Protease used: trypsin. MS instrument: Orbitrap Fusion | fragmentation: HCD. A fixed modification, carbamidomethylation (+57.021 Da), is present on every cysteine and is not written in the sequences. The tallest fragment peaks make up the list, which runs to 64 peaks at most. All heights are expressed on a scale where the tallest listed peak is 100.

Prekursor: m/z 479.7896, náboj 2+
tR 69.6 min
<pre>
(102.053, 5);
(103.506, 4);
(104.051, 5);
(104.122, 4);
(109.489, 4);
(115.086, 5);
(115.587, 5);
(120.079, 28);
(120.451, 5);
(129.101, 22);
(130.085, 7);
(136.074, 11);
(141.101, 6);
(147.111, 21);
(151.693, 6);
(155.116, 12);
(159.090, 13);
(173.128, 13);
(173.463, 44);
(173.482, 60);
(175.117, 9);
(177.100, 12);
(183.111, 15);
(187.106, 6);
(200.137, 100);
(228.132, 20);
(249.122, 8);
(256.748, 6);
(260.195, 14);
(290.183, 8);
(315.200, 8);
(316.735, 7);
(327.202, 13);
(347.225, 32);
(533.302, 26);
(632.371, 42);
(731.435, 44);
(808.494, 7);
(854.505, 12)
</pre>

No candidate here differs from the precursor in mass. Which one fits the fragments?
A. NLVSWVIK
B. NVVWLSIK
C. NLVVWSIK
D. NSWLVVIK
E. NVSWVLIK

Option: C; peptide: NLVVWSIK.

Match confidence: 99%
Labelled peaks:
mz,ion
129.101,y1-H2O
130.085,y1-NH3
147.111,y1
159.090,imm. W
200.137,a2
228.132,b2
260.195,y2
327.202,b3
347.225,y3
533.302,y4
632.371,y5
731.435,y6